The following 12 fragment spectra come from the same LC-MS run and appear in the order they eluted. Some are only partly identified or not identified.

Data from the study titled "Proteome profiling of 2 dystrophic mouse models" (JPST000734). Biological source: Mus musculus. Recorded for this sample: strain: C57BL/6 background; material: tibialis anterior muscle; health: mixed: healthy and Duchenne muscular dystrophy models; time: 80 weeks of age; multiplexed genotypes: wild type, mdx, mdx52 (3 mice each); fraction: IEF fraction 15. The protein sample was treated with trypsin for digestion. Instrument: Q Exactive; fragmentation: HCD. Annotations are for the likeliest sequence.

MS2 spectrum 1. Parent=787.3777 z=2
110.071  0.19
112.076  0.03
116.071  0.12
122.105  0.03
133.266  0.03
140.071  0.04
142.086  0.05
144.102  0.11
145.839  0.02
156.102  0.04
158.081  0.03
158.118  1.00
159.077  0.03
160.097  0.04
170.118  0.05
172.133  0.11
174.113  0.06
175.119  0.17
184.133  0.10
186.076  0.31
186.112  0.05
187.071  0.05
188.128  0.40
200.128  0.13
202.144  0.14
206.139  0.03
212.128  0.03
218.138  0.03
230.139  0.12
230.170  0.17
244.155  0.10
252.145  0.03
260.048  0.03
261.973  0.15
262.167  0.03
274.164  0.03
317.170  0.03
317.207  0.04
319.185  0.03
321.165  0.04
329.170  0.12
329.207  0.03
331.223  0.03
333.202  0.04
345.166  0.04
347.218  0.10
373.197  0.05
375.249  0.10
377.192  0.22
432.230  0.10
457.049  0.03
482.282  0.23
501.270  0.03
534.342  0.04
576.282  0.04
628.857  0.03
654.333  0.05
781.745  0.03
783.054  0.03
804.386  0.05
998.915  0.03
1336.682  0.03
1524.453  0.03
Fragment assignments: 110.07 [immonium H], 175.12 [y1], 230.17 [cleaved tag], 317.21 [b1], 432.23 [b2], 482.28 [y4], 576.28 [b4], 654.33 [y6], 804.39 [b6]
Hits:
1. (+229.16)-SDGSLDDGDGIHR via the M+1 peak: 75%
2. another sequence or form: 25%

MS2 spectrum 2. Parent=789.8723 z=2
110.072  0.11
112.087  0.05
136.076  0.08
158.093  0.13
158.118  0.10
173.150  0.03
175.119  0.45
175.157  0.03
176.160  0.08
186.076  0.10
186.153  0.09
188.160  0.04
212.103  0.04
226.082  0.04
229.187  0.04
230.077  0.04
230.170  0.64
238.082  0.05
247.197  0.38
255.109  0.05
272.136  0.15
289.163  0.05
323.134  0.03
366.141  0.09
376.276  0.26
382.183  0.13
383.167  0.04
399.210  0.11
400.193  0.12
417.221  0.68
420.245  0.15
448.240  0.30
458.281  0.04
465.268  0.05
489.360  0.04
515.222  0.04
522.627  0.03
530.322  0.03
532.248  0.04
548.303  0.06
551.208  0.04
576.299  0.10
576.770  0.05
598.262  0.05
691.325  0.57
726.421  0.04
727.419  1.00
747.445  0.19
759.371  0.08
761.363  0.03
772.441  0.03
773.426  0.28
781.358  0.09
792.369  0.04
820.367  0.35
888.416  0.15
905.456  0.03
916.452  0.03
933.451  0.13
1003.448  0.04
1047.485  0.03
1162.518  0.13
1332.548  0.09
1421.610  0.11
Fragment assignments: 112.09 [immonium R-NH3], 158.09 [y1-NH3], 175.12 [y1], 230.08 [int. ND], 230.17 [cleaved tag], 272.14 [y2-NH3], 289.16 [y2], 399.21 [y3-H2O], 400.19 [y3-NH3], 417.22 [y3], 420.25 [a1], 448.24 [b1], 515.22 [y4-NH3], 532.25 [y4], 548.30 [a2], 576.30 [b2], 691.33 [b3], 759.37 [y6], 781.36 [p-NH3²⁺], 792.37 [a4], 820.37 [b4], 888.42 [y7], 905.46 [a5], 933.45 [b5], 1003.45 [y8], 1047.49 [b6], 1162.52 [b7]
Hits:
1. (+229.16)-W(+31.99)QDELNDQNR: 90%
Modifications: a TMT 6/10/11-plex tag on the N-terminus and dioxidation on W1
Error: +1.7 ppm
Explained intensity: 55%
Bond coverage: 9 of 9
Protein match: Cytosolic endo-beta-N-acetylglucosaminidase (Engase, Q8BX80)
Residues the ladder does not order: none

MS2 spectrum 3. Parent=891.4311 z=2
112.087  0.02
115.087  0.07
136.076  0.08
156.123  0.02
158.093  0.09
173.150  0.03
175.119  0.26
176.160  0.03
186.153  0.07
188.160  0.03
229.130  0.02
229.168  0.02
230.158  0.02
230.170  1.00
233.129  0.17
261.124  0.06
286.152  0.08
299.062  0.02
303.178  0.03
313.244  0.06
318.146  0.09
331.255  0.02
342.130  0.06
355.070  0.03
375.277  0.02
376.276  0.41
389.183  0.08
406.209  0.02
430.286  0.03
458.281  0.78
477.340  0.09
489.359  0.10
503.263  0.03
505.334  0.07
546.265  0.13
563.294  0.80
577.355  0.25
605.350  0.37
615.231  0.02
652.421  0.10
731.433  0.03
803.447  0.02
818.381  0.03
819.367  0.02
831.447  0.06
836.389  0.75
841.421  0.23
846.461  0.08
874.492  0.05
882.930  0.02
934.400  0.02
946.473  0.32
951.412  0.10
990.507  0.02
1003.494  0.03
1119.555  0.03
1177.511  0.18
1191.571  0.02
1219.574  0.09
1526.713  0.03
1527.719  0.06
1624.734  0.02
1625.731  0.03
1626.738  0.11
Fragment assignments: 112.09 [immonium R-NH3], 136.08 [immonium Y], 158.09 [y1-NH3], 175.12 [y1], 229.13 [y2-NH3], 230.17 [cleaved tag], 233.13 [int. PY-CO], 261.12 [int. PY], 286.15 [y3-NH3], 303.18 [y3], 318.15 [int. PYG], 342.13 [int. PED], 389.18 [int. PYGA], 430.29 [a1], 458.28 [b1], 546.27 [y5-NH3], 563.29 [y5], 577.36 [a2], 605.35 [b2], 615.23 [int. PEDGSE], 803.45 [a4], 818.38 [y8-H2O], 819.37 [y8-NH3], 831.45 [b4], 836.39 [y8], 946.47 [b5], 951.41 [y9], 1003.49 [b6], 1177.51 [y11], 1191.57 [a8], 1219.57 [b8]
Hits:
1. (+229.16)-K(+100.02)FPEDGSEPYGAR: 90%
Modifications: a TMT 6/10/11-plex tag on the N-terminus and succinylation on K1
Error: +0.3 ppm
Explained intensity: 75%
Bond coverage: 8 of 12
Protein match: Fructose-1,6-bisphosphatase isozyme 2 (Fbp2, P70695)
Residues the ladder does not order: P3-E4, S7-E8, P9-Y10, G11-A12

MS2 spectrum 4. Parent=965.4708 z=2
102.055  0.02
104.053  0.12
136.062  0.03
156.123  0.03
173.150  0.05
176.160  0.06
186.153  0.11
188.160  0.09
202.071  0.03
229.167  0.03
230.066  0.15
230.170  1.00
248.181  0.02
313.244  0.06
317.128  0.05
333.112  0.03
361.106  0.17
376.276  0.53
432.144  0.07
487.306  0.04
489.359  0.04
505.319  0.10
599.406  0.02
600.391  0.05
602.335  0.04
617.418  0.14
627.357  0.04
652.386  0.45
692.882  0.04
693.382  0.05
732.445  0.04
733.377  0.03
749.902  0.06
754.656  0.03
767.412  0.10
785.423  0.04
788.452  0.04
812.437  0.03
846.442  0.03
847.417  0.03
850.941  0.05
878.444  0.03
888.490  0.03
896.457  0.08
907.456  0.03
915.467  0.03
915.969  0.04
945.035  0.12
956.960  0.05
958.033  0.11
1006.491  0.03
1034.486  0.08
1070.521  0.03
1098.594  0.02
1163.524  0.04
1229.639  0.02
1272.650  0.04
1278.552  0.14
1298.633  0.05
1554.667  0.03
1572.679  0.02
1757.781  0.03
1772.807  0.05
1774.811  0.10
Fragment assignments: 102.06 [immonium E], 104.05 [immonium M], 230.17 [cleaved tag], 317.13 [int. MAN], 376.28 [y1], 487.31 [y2-H2O], 505.32 [y2], 652.39 [y3], 767.41 [y4], 878.44 [y5-H2O], 896.46 [y5], 956.96 [p-NH3²⁺], 1006.49 [a6], 1034.49 [b6], 1163.52 [b7], 1278.55 [b8], 1554.67 [b10]
Hits:
1. (+229.16)-EMANMK(+100.02)EDFEK(+229.16): 85%
2. another sequence or form: 15%
Modifications: a TMT 6/10/11-plex tag on the N-terminus, succinylation on K6 and a TMT 6/10/11-plex tag on K11
Error: +0.3 ppm
Explained intensity: 54%
Bond coverage: 5 of 10
Protein match: Myosin-4 (Myh4, Q5SX39)
Residues the ladder does not order: E1-K6

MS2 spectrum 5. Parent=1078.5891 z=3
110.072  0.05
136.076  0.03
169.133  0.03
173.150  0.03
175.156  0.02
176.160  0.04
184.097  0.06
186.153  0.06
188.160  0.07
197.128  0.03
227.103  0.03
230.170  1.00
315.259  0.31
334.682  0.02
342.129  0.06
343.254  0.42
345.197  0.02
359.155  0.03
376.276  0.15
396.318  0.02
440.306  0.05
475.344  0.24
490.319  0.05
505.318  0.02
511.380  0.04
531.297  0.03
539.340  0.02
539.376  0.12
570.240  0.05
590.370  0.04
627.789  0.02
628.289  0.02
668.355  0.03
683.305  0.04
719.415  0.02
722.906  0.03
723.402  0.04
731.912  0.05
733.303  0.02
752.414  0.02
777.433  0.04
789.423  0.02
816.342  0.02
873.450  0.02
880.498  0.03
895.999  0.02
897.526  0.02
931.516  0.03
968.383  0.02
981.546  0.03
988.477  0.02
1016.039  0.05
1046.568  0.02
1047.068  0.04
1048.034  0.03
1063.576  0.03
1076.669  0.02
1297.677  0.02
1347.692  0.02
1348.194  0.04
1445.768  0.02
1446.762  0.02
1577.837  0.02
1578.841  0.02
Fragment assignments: 136.08 [immonium Y], 169.13 [int. PV-CO], 197.13 [int. PV], 227.10 [int. PE], 230.17 [cleaved tag], 315.26 [a1], 342.13 [int. PED], 343.25 [b1], 376.28 [y1], 440.31 [b2], 475.34 [y2], 511.38 [a3], 539.38 [b3], 570.24 [int. PEDK(+100.02)], 590.37 [y3], 719.42 [y4], 722.91 [y8-H2O²⁺], 723.40 [y8-NH3²⁺], 731.91 [y8²⁺], 733.30 [int. PEDK(+100.02)Y], 789.42 [y9²⁺], 880.50 [b6], 981.55 [y13²⁺], 1076.67 [y5], 1347.69 [y18²⁺], 1348.19 [y18²⁺ 13C], 1577.84 [y9], 1578.84 [y9 13C]
Hits:
1. (+229.16)-IPVPEDK(+100.02)YTALVDQEEK(+229.16)EDVK(+229.16) via the M+1 peak: 90%
Modifications: a TMT 6/10/11-plex tag on the N-terminus, succinylation on K7, a TMT 6/10/11-plex tag on K17 and a TMT 6/10/11-plex tag on K21
Explained intensity: 74%
Bond coverage: 12 of 20
Protein match: ATP synthase peripheral stalk subunit d, mitochondrial (Atp5pd, Q9DCX2)
Residues the ladder does not order: P4-D6, K7-Y8, T9-V12, Q14-E16

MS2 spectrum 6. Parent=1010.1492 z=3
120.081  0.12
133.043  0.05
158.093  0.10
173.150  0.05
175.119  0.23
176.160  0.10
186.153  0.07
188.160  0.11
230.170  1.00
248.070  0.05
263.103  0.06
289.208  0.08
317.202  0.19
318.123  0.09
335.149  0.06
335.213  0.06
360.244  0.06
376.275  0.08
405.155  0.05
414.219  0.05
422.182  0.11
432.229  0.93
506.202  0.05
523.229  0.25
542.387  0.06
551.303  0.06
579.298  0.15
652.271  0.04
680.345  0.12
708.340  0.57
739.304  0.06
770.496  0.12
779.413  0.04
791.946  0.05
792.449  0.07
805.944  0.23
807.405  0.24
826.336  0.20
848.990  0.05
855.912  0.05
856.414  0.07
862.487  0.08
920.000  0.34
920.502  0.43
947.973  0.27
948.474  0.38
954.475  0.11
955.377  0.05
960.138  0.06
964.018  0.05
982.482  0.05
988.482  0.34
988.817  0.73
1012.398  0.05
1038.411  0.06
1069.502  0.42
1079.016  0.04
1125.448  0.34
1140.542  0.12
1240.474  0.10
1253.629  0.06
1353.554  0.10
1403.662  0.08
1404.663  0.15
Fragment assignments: 120.08 [immonium F], 133.04 [immonium C(cam)], 158.09 [y1-NH3], 175.12 [y1], 230.17 [cleaved tag], 248.07 [int. SC(+57.02)], 263.10 [int. DF], 289.21 [a1], 317.20 [b1], 318.12 [y2-NH3], 335.15 [y2], 405.16 [y3-NH3], 414.22 [b2-H2O], 422.18 [y3], 432.23 [b2], 506.20 [y4-NH3], 523.23 [y4], 542.39 [int. ALK(+229.16)], 551.30 [a3], 579.30 [b3], 652.27 [y5], 680.35 [a4], 708.34 [b4], 739.30 [y6], 779.41 [a5], 805.94 [b10²⁺], 807.41 [b5], 826.34 [y7], 862.49 [b11²⁺], 920.00 [b12²⁺], 920.50 [b12²⁺ 13C], 954.48 [b6], 955.38 [y8], 988.48 [p-CH4SO³⁺], 988.82 [p-CH4SO³⁺ 13C], 1038.41 [y9-CH4SO], 1069.50 [b7], 1125.45 [y10-CH4SO], 1140.54 [b8], 1240.47 [y11-CH4SO], 1253.63 [b9], 1353.55 [y12-CH4SO]
Hits:
1. (+229.16)-SDFEVFDALK(+229.16)LDSM(+15.99)ESSETSC(+57.02)R via the M+1 peak: 99%
Modifications: a TMT 6/10/11-plex tag on the N-terminus, a TMT 6/10/11-plex tag on K10, oxidation on M14 and carbamidomethylation on C21
Explained intensity: 80%
Bond coverage: 20 of 21
Protein match: 5'-AMP-activated protein kinase subunit beta-2 (Prkab2, Q6PAM0)
Residues the ladder does not order: S13-M14

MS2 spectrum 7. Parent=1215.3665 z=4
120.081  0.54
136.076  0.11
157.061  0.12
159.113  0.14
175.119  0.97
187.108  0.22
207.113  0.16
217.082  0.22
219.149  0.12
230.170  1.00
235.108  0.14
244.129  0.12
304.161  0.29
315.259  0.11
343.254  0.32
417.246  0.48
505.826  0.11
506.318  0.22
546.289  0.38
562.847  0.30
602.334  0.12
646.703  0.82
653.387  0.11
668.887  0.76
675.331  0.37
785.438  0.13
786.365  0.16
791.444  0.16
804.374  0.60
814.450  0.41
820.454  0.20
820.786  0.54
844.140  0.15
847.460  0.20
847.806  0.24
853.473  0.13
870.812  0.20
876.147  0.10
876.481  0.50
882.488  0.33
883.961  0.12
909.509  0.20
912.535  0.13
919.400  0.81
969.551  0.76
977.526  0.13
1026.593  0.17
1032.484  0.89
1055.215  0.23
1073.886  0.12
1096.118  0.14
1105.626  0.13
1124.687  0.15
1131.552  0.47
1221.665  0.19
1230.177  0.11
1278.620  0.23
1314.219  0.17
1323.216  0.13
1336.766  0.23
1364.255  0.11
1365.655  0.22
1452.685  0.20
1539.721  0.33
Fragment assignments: 120.08 [immonium F], 136.08 [immonium Y], 159.11 [int. SV-CO], 175.12 [y1], 187.11 [int. SV], 207.11 [int. SF-CO], 217.08 [int. DT], 230.17 [cleaved tag], 235.11 [int. SF], 244.13 [int. GVS], 304.16 [y2], 315.26 [a1], 343.25 [b1], 417.25 [y3], 505.83 [b4²⁺], 506.32 [b2], 546.29 [y4], 562.85 [b5²⁺], 602.33 [int. DK(+229.16)E], 646.70 [b10³⁺], 653.39 [b3], 668.89 [b7²⁺], 675.33 [y5], 786.37 [y6-H2O], 791.44 [b14³⁺], 804.37 [y6], 820.45 [b15³⁺], 820.79 [b15³⁺ 13C], 853.47 [b16³⁺], 882.49 [b17³⁺], 919.40 [y7], 969.55 [b10²⁺], 1032.48 [y8], 1073.89 [b23³⁺], 1096.12 [b13-H2O²⁺], 1124.69 [b5], 1131.55 [y9], 1221.67 [b15-NH3²⁺], 1230.18 [b15²⁺], 1278.62 [y10], 1314.22 [b17-H2O²⁺], 1323.22 [b17²⁺], 1336.77 [b7], 1364.26 [b18-NH3²⁺], 1365.66 [y11], 1452.69 [y12], 1539.72 [y13]
Hits:
1. (+229.16)-LYFK(+229.16)NPDK(+229.16)EDLGTYSVSVSDTDGVSSSFVLDEEELER via the M+1 peak: 50%
2. (+229.16)-LYFK(+229.16)NPDK(+229.16)EDIGTYSVSVSDTDGVSSSFVLDEEELER via the M+1 peak: 50%

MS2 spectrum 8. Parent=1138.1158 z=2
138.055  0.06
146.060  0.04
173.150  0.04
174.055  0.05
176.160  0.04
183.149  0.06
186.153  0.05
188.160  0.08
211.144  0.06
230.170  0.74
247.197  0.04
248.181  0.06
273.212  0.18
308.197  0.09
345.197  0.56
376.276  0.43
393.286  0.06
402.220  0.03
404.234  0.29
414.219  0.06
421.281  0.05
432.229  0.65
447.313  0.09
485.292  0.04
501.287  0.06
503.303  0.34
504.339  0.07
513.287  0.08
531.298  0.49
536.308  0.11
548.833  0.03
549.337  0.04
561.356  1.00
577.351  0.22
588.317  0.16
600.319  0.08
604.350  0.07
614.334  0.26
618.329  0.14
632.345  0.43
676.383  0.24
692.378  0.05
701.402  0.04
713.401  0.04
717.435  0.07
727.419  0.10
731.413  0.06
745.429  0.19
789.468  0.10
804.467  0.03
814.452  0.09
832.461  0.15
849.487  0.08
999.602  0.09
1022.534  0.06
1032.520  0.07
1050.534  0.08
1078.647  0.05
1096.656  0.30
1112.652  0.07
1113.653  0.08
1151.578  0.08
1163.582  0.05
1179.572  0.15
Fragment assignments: 183.15 [int. PL-CO], 211.14 [int. PL], 230.17 [cleaved tag], 308.20 [int. PPL], 345.20 [b1], 376.28 [y1], 404.23 [a2], 414.22 [b2-H2O], 421.28 [int. PPLI], 432.23 [b2], 447.31 [y2], 503.30 [a3], 504.34 [y3], 513.29 [b3-H2O], 531.30 [b3], 536.31 [int. PPLID], 548.83 [y9²⁺], 549.34 [y9²⁺ 13C], 561.36 [y4], 604.35 [y10-H2O²⁺], 614.33 [b4-H2O], 632.35 [b4], 676.38 [y5], 717.44 [a5], 727.42 [b5-H2O], 745.43 [b5], 789.47 [y6], 804.47 [a6], 814.45 [b6-H2O], 832.46 [b6], 999.60 [y8], 1022.53 [a7], 1032.52 [b7-H2O], 1050.53 [b7], 1078.65 [y9-H2O], 1096.66 [y9], 1151.58 [a8], 1179.57 [b8]
Hits:
1. (+229.16)-DSVTLSW(+31.99)EPPLIDGGAK(+229.16): 90%
Modifications: a TMT 6/10/11-plex tag on the N-terminus, dioxidation on W7 and a TMT 6/10/11-plex tag on K17
Error: +0.9 ppm
Explained intensity: 81%
Bond coverage: 15 of 16
Protein match: Titin (Ttn, A2ASS6)
Residues the ladder does not order: P10-L11

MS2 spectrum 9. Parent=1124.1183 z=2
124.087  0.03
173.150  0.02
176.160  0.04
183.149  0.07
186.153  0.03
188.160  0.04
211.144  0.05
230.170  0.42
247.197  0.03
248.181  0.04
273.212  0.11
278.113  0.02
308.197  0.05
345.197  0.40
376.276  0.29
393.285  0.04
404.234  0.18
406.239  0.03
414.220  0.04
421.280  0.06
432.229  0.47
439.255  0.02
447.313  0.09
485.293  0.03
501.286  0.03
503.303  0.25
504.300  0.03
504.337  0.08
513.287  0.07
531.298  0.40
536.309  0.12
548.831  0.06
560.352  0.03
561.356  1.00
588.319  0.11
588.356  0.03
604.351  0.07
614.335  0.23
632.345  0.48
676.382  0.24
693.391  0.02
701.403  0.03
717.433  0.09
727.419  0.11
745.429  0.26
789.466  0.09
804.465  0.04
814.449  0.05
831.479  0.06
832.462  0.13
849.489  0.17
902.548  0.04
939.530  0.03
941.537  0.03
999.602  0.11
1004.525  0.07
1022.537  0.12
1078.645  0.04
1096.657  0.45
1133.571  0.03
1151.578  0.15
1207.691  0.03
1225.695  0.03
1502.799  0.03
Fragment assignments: 183.15 [int. PL-CO], 211.14 [int. PL], 230.17 [cleaved tag], 278.11 [int. SW(+3.99)], 308.20 [int. PPL], 345.20 [b1], 376.28 [y1], 404.23 [a2], 414.22 [b2-H2O], 421.28 [int. PPLI], 432.23 [b2], 439.26 [int. PLID], 447.31 [y2], 503.30 [a3], 504.34 [y3], 513.29 [b3-H2O], 531.30 [b3], 536.31 [int. PPLID], 548.83 [y9²⁺], 561.36 [y4], 604.35 [y10-H2O²⁺], 614.34 [b4-H2O], 632.35 [b4], 676.38 [y5], 717.43 [a5], 727.42 [b5-H2O], 745.43 [b5], 789.47 [y6], 804.47 [a6], 814.45 [b6-H2O], 832.46 [b6], 902.55 [y7], 999.60 [y8], 1004.53 [b7-H2O], 1022.54 [b7], 1078.65 [y9-H2O], 1096.66 [y9], 1133.57 [b8-H2O], 1151.58 [b8], 1207.69 [y10-H2O], 1225.70 [y10], 1502.80 [y12]
Hits:
1. (+229.16)-DSVTLSW(+3.99)EPPLIDGGAK(+229.16): 90%
Modifications: a TMT 6/10/11-plex tag on the N-terminus, oxidation to kynurenine on W7 and a TMT 6/10/11-plex tag on K17
Error: +0.9 ppm
Explained intensity: 87%
Bond coverage: 16 of 16
Protein match: Titin (Ttn, A2ASS6)
Residues the ladder does not order: none

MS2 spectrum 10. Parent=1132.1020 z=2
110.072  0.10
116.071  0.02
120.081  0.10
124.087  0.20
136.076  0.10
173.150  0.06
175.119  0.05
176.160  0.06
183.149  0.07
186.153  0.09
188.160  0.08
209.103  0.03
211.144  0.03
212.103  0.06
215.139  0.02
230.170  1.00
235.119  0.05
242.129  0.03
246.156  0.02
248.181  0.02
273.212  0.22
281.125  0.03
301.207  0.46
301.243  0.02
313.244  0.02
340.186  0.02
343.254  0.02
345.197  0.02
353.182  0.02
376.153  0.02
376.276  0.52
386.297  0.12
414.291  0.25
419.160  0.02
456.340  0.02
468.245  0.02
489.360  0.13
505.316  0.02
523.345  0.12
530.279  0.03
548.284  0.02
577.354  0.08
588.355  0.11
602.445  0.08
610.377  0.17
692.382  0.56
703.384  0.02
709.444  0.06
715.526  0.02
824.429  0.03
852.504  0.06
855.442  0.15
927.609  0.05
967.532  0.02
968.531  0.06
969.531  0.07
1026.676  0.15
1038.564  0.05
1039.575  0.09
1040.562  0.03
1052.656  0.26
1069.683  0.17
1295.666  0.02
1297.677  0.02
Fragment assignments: 120.08 [immonium F], 136.08 [immonium Y], 230.17 [cleaved tag], 273.21 [a1], 301.21 [b1], 376.28 [y1], 386.30 [a2], 414.29 [b2], 523.35 [y2], 577.35 [b3], 610.38 [y3], 692.38 [b4], 709.44 [y4], 852.50 [y5], 855.44 [b5], 967.53 [y6], 968.53 [b6], 969.53 [b6 13C], 1038.56 [y7], 1039.58 [b7], 1295.67 [y10]
Hits:
1. (+229.16)-AIYDYIAADADE(+14.02)VSFK(+229.16): 90%
Modifications: a TMT 6/10/11-plex tag on the N-terminus, methylation on E12 and a TMT 6/10/11-plex tag on K16
Error: +3.0 ppm
Explained intensity: 65%
Bond coverage: 14 of 15
Residues the ladder does not order: A8-D9

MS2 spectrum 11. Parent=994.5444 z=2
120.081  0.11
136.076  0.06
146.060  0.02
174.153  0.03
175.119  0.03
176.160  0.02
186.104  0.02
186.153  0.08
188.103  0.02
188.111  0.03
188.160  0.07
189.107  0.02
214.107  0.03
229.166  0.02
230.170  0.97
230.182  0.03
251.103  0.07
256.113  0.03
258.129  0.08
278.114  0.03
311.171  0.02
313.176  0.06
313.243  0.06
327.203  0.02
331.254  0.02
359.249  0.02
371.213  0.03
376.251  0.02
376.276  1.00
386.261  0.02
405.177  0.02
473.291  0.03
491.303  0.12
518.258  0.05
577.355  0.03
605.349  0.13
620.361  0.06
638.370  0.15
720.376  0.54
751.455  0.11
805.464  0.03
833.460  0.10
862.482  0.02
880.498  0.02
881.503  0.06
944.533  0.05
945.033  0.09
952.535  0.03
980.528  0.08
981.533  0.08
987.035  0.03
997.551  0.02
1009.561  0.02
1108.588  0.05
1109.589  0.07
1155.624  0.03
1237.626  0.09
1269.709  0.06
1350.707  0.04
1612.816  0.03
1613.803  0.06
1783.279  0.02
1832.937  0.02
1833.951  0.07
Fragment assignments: 120.08 [immonium F], 230.17 [cleaved tag], 359.25 [y1-NH3], 376.28 [y1], 405.18 [int. FQE], 473.29 [y2-H2O], 491.30 [y2], 518.26 [int. IFQE], 577.36 [a2], 605.35 [b2], 620.36 [y3-H2O], 638.37 [y3], 720.38 [b3], 751.46 [y4], 805.46 [a4], 833.46 [b4], 862.48 [y5-H2O], 880.50 [y5], 952.54 [a5], 980.53 [b5], 981.53 [b5 13C], 1108.59 [b6], 1155.62 [y7], 1237.63 [b7], 1350.71 [b8], 1612.82 [b10]
Hits:
1. (+229.16)-FK(+100.02)DIFQEIFDK(+229.16): 90%
Modifications: a TMT 6/10/11-plex tag on the N-terminus, succinylation on K2 and a TMT 6/10/11-plex tag on K11
Error: +1.7 ppm
Explained intensity: 72%
Bond coverage: 9 of 10
Protein match: Isocitrate dehydrogenase [NADP], mitochondrial (Idh2, P54071)
Residues the ladder does not order: F1-K2

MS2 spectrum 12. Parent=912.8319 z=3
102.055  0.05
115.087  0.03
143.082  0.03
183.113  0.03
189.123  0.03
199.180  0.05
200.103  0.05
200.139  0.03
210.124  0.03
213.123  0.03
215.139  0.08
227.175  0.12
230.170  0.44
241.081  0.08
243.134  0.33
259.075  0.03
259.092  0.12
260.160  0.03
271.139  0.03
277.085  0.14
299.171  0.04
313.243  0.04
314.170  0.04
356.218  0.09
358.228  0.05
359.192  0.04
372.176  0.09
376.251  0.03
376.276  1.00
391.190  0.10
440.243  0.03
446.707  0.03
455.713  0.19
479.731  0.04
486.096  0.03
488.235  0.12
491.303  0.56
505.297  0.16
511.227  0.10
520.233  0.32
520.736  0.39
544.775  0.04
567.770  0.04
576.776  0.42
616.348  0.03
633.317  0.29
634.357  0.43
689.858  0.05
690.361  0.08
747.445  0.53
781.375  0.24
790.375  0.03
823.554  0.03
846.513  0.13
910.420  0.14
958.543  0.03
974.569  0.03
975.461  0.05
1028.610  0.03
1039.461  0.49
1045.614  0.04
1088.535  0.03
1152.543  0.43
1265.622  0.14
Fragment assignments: 102.06 [immonium E], 115.09 [int. AA-CO], 143.08 [int. AA], 199.18 [int. LI-CO], 200.10 [int. AQ], 215.14 [int. EL-CO], 227.18 [int. LI], 230.17 [cleaved tag], 241.08 [int. EE-H2O], 243.13 [int. EL], 259.08 [int. EM(+15.99)-H2O], 259.09 [int. EE], 271.14 [int. AAQ], 277.09 [int. EM(+15.99)], 299.17 [int. AQV], 314.17 [int. ELA], 356.22 [int. ELI], 358.23 [b1], 372.18 [int. EEL], 376.28 [y1], 491.30 [y2], 505.30 [b2], 616.35 [y3-H2O], 634.36 [y3], 747.45 [y4], 781.38 [b4], 846.51 [y5], 910.42 [b5], 974.57 [y6], 975.46 [b6-CH4SO], 1039.46 [b6], 1045.61 [y7], 1152.54 [b7], 1265.62 [b8]
Hits:
1. (+229.16)-QFEM(+15.99)EELILELAAQVLE(+14.02)DK(+229.16): 90%
Modifications: a TMT 6/10/11-plex tag on the N-terminus, oxidation on M4, methylation on E17 and a TMT 6/10/11-plex tag on K19
Error: +1.1 ppm
Explained intensity: 70%
Bond coverage: 14 of 18
Protein match: Calsequestrin-1 (Casq1, O09165)
Residues the ladder does not order: E3-M4, L9-A12